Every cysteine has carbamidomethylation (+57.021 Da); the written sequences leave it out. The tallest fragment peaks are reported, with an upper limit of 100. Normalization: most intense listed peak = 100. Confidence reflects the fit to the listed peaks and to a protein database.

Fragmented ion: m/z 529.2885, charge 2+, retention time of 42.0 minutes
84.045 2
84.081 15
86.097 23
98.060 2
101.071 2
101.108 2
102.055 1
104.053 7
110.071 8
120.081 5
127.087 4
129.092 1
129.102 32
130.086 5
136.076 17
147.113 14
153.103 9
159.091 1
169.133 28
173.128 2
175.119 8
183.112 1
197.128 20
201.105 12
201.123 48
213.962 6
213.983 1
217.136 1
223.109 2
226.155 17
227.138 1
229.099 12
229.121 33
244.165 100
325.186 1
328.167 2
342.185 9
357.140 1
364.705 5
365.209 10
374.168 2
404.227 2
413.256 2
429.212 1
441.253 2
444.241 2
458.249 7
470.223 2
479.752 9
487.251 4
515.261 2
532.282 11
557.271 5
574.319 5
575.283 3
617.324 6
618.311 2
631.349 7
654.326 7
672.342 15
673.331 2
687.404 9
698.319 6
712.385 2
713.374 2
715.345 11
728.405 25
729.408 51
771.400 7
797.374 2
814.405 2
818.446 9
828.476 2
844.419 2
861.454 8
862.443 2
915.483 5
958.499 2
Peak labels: y1 (147.113) | y2 (244.165) | y5 (617.324) | y7 (861.454) | y8 (958.499) | y8++ (479.752) | b2 (197.128) | b3 (328.167) | b4 (441.253) | b7 (814.405) | y1-H2O (129.102) | y1-NH3 (130.086) | y2-H2O (226.155) | y2-NH3 (227.138) | y6-NH3 (713.374) | y7-NH3 (844.419) | b7-NH3 (797.374) | a2 (169.133) | a4 (413.256) | PML internal (342.185) | SK(+43.01)D internal (374.168) | LSK(+43.01)D internal (487.251) | PMLSK(+43.01)D internal (715.345) | immonium K-NH3 (84.081) | immonium L/I (86.097) | immonium K (101.108) | immonium M (104.053)
Candidates, best first:
1) VPMLSK(+43.01)DPK | medium, 75%

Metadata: Biological source: Dreissena polymorpha. Protease: trypsin. The spectra were recorded on Q Exactive HF.